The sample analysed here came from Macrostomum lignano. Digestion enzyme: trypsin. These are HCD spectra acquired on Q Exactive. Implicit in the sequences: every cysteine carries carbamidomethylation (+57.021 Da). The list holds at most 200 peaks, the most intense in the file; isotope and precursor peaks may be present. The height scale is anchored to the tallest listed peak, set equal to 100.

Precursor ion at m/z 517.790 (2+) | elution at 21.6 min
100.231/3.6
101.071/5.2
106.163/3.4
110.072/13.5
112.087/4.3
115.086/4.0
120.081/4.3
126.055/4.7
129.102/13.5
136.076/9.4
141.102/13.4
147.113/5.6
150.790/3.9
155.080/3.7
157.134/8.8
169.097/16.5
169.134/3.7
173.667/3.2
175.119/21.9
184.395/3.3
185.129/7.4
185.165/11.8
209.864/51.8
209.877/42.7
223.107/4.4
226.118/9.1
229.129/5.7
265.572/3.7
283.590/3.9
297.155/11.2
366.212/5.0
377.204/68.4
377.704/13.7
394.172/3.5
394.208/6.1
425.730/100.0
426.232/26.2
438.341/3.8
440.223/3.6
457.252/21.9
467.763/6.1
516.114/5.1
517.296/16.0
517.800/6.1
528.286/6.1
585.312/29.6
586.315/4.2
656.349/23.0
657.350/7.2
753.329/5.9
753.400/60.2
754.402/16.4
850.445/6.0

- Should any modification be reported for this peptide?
  No modifications to list.

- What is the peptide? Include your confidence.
  IAPPAGAPGQR, probability 0.99

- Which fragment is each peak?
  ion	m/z
immonium Q	101.071
immonium R-NH3	112.087
internal-AP-CO	141.102
internal-PG	155.080
a2+	157.134
internal-AP	169.097
y1+	175.119
b2+	185.129
internal-PAG	226.118
internal-PAGA	297.155
y8++	377.204
y8++ isotope	377.704
internal-PPAGA	394.208
y9++	425.730
y9++ isotope	426.232
y4-NH3+	440.223
y4+	457.252
y5+	528.286
y6+	585.312
y6+ isotope	586.315
y7+	656.349
y7+ isotope	657.350
y8+	753.400
y8+ isotope	754.402

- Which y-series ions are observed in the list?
  y1, y4, y5, y6, y7, y8 and y9.